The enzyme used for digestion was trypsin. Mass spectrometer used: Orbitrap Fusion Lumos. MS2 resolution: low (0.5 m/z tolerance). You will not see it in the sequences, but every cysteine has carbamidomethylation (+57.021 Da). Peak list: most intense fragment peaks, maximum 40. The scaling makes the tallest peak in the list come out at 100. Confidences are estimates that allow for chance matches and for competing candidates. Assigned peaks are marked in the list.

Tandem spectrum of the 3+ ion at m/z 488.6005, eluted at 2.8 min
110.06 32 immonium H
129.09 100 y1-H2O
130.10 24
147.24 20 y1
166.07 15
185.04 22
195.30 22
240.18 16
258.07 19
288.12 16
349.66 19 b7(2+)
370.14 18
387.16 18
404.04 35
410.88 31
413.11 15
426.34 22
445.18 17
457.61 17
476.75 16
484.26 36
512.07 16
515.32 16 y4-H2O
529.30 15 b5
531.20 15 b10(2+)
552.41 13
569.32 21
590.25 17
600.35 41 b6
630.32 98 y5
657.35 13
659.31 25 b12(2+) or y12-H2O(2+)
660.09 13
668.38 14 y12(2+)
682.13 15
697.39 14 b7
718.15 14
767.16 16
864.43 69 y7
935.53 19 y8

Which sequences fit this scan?
KTADLAPHPEEKK
Confidence in the match: firm

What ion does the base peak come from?
The peak at m/z 129.09 is assigned to y1-H2O, which represents the last residue (K), charge 1+ after loss of water.

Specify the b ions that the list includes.
b5, b6, b7 and b10.